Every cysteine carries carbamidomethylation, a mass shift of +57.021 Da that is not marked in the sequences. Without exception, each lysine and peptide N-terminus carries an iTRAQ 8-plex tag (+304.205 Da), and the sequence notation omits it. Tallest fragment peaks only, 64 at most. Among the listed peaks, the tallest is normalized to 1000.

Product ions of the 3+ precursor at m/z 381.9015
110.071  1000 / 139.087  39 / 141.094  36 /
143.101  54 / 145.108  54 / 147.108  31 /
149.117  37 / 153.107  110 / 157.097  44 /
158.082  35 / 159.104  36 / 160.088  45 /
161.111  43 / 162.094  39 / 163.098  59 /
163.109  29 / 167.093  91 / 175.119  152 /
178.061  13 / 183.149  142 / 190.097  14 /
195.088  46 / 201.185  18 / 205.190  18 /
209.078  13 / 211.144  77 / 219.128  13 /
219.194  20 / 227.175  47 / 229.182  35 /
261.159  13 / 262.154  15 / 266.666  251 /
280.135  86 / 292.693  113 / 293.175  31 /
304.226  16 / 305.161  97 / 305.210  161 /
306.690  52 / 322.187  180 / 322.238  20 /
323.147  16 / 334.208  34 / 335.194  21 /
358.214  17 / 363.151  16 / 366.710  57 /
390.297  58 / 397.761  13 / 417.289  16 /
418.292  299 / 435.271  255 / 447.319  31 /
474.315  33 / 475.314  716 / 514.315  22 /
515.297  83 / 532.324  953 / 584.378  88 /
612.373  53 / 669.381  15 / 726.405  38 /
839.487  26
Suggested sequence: LGHPIFR (confidence 99%)
Mass error: -3.5 ppm
Intensity explained: 78%
Protein match: Photosystem II CP47 reaction center protein (psbB, A0A6B9XNA4)
Species: Phaeodactylum tricornutum
Observed mass: 1142.683 Da
Cleavage: one end was not made by the enzyme
Fragment ions:
mz,ion
175.119,y1
322.187,y2
435.271,y3
532.324,y4
266.666,y4²⁺
669.381,y5
335.194,y5²⁺
726.405,y6
418.292,b1
475.314,b2
612.373,b3
306.690,b3²⁺
305.161,y2-NH3
514.315,y4-H2O
515.297,y4-NH3
390.297,a1
447.319,a2
584.378,a3
167.093,GH-CO internal
183.149,PI-CO internal
195.088,GH internal
211.144,PI internal
261.159,IF internal
358.214,PIF internal
110.071,imm. H
305.210,tag ion

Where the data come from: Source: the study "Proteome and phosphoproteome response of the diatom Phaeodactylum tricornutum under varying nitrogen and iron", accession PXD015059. This one is from Phaeodactylum tricornutum. Recorded for this sample: material: cells. Proteins were subjected to digestion with trypsin. Spectra were acquired on LTQ Orbitrap Velos.